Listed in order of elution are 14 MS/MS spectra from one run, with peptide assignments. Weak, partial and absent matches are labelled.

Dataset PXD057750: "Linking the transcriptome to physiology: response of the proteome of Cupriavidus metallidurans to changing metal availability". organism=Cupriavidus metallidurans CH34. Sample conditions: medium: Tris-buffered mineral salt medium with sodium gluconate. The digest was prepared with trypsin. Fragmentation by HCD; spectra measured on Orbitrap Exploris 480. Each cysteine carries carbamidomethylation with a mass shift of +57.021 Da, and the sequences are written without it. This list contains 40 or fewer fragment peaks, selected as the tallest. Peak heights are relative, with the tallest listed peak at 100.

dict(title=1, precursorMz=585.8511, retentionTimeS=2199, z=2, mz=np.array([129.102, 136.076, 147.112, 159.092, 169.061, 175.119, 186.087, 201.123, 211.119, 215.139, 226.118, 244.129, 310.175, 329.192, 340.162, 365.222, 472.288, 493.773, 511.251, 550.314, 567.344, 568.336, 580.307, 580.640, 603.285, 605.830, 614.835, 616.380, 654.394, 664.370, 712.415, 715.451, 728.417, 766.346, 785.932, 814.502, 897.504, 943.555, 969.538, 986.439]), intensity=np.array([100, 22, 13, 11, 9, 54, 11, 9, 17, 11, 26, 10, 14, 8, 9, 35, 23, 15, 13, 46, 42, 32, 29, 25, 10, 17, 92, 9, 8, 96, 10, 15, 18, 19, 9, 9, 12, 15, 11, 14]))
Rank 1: AREVVVVSGVR
Probability: 99%
Alternative assignments: none close
Peaks accounted for: 175.119 [y1], 616.380 [y6], 715.451 [y7], 814.502 [y8], 943.555 [y9], 472.288 [y9^2], 654.394 [b6], 897.504 [b9], 211.119 [b2-17], 340.162 [b3-17], 329.192 [a3]

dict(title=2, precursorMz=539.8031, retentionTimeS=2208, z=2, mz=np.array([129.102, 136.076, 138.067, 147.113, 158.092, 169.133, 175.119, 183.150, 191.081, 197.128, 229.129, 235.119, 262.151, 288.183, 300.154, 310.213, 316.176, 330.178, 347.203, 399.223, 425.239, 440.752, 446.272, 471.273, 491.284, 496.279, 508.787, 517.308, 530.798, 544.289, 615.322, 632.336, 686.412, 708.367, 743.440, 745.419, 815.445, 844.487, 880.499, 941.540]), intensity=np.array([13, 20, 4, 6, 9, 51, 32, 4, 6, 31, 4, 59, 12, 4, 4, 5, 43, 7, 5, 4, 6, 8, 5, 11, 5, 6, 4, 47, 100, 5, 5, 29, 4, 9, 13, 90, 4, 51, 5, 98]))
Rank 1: HPVLDAVTAR
Probability: 99%
Alternative assignments: none close
Peaks accounted for: 175.119 [y1], 347.203 [y3], 446.272 [y4], 517.308 [y5], 632.336 [y6], 745.419 [y7], 844.487 [y8], 941.540 [y9], 471.273 [y9^2], 235.119 [b2], 158.092 [y1-17], 229.129 [y2-17], 330.178 [y3-17], 316.176 [b3-18], 544.289 [b5-18], 615.322 [b6-18], 815.445 [b8-18], 530.798 [p-18^2], 169.133 [internal PV-28], 197.128 [internal PV], 300.154 [internal LDA], 310.213 [internal PVL], 399.223 [internal VLDA], 425.239 [internal PVLD], 496.279 [internal PVLDA]

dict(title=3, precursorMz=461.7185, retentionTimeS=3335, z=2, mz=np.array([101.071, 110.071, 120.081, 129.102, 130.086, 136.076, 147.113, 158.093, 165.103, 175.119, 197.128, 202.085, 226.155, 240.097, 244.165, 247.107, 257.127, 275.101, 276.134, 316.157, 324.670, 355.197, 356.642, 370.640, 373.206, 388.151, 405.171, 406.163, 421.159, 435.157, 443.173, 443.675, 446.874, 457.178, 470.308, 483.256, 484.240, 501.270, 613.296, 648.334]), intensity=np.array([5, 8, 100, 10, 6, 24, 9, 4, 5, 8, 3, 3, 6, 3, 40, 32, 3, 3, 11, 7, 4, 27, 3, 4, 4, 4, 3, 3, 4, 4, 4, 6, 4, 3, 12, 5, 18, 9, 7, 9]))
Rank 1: [Gln->pyro-Glu]-QYFQEPK
Probability: 99%
Alternative assignments: none close
Peaks accounted for: 147.113 [y1], 244.165 [y2], 373.206 [y3], 501.270 [y4], 648.334 [y5], 324.670 [y5^2], 275.101 [b2], 129.102 [y1-18], 130.086 [y1-17], 226.155 [y2-18], 355.197 [y3-18], 483.256 [y4-18], 484.240 [y4-17], 316.157 [y5-17^2], 247.107 [a2], 276.134 [internal FQ], 101.071 [immonium Q], 120.081 [immonium F], 136.076 [immonium Y]

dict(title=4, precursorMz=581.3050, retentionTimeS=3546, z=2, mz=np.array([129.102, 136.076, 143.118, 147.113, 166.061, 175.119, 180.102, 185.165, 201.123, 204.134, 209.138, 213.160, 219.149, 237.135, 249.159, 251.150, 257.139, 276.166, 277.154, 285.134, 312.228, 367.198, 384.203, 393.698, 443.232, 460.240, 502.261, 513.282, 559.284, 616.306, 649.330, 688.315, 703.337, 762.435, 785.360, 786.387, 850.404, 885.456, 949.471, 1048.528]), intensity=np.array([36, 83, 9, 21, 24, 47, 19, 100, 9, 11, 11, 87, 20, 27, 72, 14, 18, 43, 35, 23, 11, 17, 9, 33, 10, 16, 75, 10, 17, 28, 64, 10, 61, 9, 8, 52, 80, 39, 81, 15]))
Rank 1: YIVHFPETR
Probability: 99%
Alternative assignments: none close
Peaks accounted for: 175.119 [y1], 276.166 [y2], 502.261 [y4], 649.330 [y5], 786.387 [y6], 393.698 [y6^2], 885.456 [y7], 443.232 [y7^2], 277.154 [b2], 513.282 [b4], 249.159 [a2], 209.138 [internal VH-28], 237.135 [internal VH], 257.139 [internal HF-28], 285.134 [internal HF], 384.203 [internal VHF], 136.076 [immonium Y]
Likely co-fragmented peptide: IVVFSGPGTER (2+), giving 213.160 [b2], 312.228 [b3], 559.284 [y5], 616.306 [y6], 703.337 [y7], 850.404 [y8], 949.471 [y9]

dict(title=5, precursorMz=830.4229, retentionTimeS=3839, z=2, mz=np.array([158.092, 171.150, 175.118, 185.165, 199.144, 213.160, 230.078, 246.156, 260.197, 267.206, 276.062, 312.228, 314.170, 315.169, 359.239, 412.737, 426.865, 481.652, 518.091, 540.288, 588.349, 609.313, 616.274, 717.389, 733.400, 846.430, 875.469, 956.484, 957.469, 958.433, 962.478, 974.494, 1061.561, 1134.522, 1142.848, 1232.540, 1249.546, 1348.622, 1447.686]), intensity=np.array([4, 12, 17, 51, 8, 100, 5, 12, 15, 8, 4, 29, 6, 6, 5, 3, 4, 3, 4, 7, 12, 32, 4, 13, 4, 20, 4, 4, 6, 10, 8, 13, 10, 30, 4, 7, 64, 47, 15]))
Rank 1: VLVVDCQEETQIAR
Probability: 99%
Alternative assignments: none close
Peaks accounted for: 175.118 [y1], 246.156 [y2], 359.239 [y3], 588.349 [y5], 717.389 [y6], 846.430 [y7], 974.494 [y8], 1134.522 [y9], 1249.546 [y10], 1348.622 [y11], 1447.686 [y12], 213.160 [b2], 312.228 [b3], 158.092 [y1-17], 956.484 [y8-18], 957.469 [y8-17], 616.274 [y10-18^2], 185.165 [a2], 171.150 [internal VV-28], 199.144 [internal VV], 314.170 [internal VVD]

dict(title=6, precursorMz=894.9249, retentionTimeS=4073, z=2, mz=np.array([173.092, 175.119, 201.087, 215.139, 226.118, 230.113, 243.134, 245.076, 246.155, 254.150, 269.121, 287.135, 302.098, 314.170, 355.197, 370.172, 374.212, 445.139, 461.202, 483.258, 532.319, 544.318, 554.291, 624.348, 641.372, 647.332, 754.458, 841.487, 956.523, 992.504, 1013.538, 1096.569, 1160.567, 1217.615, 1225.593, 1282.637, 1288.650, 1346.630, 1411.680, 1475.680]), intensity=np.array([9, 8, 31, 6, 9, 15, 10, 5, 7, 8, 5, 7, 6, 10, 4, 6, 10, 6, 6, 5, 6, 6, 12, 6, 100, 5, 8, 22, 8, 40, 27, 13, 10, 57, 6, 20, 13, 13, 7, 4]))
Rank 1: AEIEGEM[Oxidation]GDSLPGLQAR
Probability: 99%
Alternative assignments: none close
Peaks accounted for: 175.119 [y1], 246.155 [y2], 374.212 [y3], 544.318 [y5], 641.372 [y6], 754.458 [y7], 841.487 [y8], 956.523 [y9], 1013.538 [y10], 1160.567 [y11], 1346.630 [y13], 1475.680 [y14], 201.087 [b2], 314.170 [b3], 624.348 [y6-17], 1096.569 [y11-64], 1282.637 [y13-64], 1411.680 [y14-64], 173.092 [a2], 215.139 [internal EI-28], 243.134 [internal EI], 355.197 [internal SLPG]
Likely co-fragmented peptide: TQGTLAPQPTFDASAGVK (2+), giving 230.113 [b2], 287.135 [b3], 647.332 [y7], 992.504 [y10], 1217.615 [y12], 1288.650 [y13]

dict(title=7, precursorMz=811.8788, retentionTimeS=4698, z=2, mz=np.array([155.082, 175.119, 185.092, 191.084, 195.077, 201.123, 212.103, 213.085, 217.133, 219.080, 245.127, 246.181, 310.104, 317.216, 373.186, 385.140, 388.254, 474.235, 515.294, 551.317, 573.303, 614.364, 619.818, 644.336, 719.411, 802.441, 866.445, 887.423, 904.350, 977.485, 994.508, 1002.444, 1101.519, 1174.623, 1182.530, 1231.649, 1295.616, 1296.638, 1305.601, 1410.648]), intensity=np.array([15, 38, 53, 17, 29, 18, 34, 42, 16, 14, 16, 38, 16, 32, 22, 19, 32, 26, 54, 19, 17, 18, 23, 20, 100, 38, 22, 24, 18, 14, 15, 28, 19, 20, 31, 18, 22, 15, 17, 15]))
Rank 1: SMVGFVDGTENPVDR
Probability: 90%
Alternative assignments: none close
Peaks accounted for: 175.119 [y1], 887.423 [y8], 1002.444 [y9], 1101.519 [y10], 1305.601 [y12], 219.080 [b2], 191.084 [a2]

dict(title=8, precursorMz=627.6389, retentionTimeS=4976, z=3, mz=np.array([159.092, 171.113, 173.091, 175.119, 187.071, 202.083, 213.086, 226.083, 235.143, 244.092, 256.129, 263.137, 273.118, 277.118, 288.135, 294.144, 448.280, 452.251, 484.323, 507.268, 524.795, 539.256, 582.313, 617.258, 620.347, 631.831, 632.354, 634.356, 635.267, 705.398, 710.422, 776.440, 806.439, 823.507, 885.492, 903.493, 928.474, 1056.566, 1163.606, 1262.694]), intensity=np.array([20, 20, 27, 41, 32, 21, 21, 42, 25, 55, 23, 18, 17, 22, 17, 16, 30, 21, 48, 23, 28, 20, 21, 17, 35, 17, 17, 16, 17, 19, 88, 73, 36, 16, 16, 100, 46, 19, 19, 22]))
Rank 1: ADFETAASNAPTAWTVTK
Probability: 90%
Alternative assignments: none close
Peaks accounted for: 448.280 [y4], 634.356 [y5], 705.398 [y6], 806.439 [y7], 903.493 [y8], 452.251 [y8^2], 187.071 [b2], 635.267 [b6], 885.492 [y8-18], 617.258 [b6-18], 273.118 [internal ASN], 159.092 [immonium W]

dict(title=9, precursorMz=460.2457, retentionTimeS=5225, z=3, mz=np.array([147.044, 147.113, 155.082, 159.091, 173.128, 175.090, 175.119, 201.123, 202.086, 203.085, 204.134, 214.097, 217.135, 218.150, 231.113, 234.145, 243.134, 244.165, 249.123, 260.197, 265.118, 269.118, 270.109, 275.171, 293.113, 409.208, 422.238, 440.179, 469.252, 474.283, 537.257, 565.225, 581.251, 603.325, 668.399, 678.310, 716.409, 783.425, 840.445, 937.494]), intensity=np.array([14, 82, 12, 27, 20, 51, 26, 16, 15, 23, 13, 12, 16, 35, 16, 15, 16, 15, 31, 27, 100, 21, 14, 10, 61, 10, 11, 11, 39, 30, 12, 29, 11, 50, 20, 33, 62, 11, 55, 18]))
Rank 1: DLKDVSLADFAGK
Probability: 90%
Alternative assignments: none close
Peaks accounted for: 147.113 [y1], 204.134 [y2], 275.171 [y3], 422.238 [y4], 201.123 [a2]

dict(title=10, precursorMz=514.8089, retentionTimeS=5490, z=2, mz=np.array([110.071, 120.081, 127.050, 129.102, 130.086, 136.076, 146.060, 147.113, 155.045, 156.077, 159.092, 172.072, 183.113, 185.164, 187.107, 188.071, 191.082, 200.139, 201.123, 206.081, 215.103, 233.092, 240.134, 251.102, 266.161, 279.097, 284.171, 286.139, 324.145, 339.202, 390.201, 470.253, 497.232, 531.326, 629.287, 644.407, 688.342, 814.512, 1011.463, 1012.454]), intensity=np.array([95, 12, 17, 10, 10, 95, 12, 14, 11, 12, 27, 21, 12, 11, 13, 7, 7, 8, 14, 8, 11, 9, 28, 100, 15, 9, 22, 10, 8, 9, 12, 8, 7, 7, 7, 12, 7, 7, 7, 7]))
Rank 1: DVAVLVGSLR
Probability: 90%
Alternative assignments: none close
Peaks accounted for: 531.326 [y5], 644.407 [y6], 814.512 [y8], 215.103 [b2], 286.139 [b3], 187.107 [a2]

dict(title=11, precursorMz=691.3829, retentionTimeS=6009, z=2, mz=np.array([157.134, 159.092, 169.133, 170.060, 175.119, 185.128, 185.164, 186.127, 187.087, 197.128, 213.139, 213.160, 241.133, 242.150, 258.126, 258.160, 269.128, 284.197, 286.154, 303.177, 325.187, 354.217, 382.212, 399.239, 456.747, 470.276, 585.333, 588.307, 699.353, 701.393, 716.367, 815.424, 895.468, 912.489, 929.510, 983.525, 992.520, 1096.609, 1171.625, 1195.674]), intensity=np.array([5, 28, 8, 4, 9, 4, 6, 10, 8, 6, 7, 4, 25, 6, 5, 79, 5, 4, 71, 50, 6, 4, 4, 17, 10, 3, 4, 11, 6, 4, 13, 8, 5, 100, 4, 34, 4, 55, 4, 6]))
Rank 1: WVLAPVQGLDQR
Probability: 99%
Alternative assignments: none close
Peaks accounted for: 175.119 [y1], 303.177 [y2], 588.307 [y5], 716.367 [y6], 912.489 [y8], 456.747 [y8^2], 983.525 [y9], 1096.609 [y10], 1195.674 [y11], 286.154 [b2], 399.239 [b3], 470.276 [b4], 895.468 [y8-17], 258.160 [a2], 157.134 [internal LA-28], 169.133 [internal PV-28], 185.128 [internal LA], 185.164 [internal VL-28], 197.128 [internal PV], 213.160 [internal VL], 284.197 [internal VLA], 325.187 [internal PVQ], 159.092 [immonium W]

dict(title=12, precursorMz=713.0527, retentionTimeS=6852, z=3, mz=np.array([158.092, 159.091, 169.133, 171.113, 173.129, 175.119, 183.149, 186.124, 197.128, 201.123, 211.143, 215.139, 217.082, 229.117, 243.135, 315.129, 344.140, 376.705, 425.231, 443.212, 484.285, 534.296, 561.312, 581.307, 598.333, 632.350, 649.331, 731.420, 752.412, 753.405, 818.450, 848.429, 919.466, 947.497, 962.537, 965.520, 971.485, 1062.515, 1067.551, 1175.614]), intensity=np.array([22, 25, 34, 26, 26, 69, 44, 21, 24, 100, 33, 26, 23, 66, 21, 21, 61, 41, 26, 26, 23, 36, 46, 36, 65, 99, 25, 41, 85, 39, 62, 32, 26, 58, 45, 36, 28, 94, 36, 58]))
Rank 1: KVQGANPGPLLDESVASIWR
Probability: 99%
Alternative assignments: none close
Peaks accounted for: 175.119 [y1], 561.312 [y4], 632.350 [y5], 731.420 [y6], 818.450 [y7], 947.497 [y8], 1062.515 [y9], 1175.614 [y10], 484.285 [b5], 598.333 [b6], 752.412 [b8], 376.705 [b8^2], 425.231 [b9^2], 962.537 [b10], 753.405 [b15^2], 158.092 [y1-17], 211.143 [b2-17], 581.307 [b6-17], 171.113 [internal VA], 173.129 [internal SI-28], 201.123 [internal SI], 217.082 [internal ES], 229.117 [internal LD], 159.091 [immonium W]

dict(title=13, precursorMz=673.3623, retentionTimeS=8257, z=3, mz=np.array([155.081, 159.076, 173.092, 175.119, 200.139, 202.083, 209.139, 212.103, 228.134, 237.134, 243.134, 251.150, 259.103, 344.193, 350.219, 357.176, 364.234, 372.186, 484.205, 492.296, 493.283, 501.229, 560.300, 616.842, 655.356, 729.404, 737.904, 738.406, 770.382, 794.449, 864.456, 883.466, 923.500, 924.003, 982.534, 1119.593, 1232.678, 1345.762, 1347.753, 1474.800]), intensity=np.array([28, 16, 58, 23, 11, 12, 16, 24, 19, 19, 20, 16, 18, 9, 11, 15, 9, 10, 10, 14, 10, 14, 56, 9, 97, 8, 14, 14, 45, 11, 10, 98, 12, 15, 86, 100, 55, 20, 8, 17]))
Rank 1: ATGSNLEIIHVIDYGFLR
Probability: 99%
Alternative assignments: none close
Peaks accounted for: 175.119 [y1], 492.296 [y4], 655.356 [y5], 770.382 [y6], 883.466 [y7], 982.534 [y8], 1119.593 [y9], 560.300 [y9^2], 1232.678 [y10], 616.842 [y10^2], 1345.762 [y11], 1474.800 [y12], 737.904 [y12^2], 794.449 [y13^2], 923.500 [y16^2], 173.092 [b2], 155.081 [b2-18], 212.103 [b3-18], 159.076 [internal TG], 200.139 [internal NL-28], 202.083 [internal SN], 209.139 [internal HV-28], 228.134 [internal NL], 237.134 [internal HV], 243.134 [internal LE], 251.150 [internal IH], 259.103 [internal GSN], 350.219 [internal IHV], 357.176 [internal NLE], 364.234 [internal IIH], 372.186 [internal GSNL], 738.406 [y12^2 M+1], 924.003 [y16^2 M+1]

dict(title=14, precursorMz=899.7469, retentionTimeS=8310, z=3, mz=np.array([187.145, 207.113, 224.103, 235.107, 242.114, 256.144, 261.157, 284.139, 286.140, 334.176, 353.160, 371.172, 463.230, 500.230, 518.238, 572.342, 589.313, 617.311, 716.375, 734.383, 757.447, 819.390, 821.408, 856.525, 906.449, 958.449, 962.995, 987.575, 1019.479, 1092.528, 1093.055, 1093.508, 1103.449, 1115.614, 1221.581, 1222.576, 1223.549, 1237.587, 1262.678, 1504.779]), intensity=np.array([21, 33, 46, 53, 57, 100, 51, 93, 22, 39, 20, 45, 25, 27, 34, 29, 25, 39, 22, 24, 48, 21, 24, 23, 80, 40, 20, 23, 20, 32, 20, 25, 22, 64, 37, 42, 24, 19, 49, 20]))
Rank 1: EWMDQQGLDM[Oxidation]LLGGTNSATGLAMNK
Probability: 45%
Alternative assignments: EWM[Oxidation]DQQGLDMLLGGTNSATGLAMNK (prob. 15%)
Peaks accounted for for the first candidate: 261.157 [y2], 463.230 [y4], 734.383 [y7], 1221.581 [y13], 1103.449 [b9], 716.375 [y7-18], 1222.576 [y13 M+1]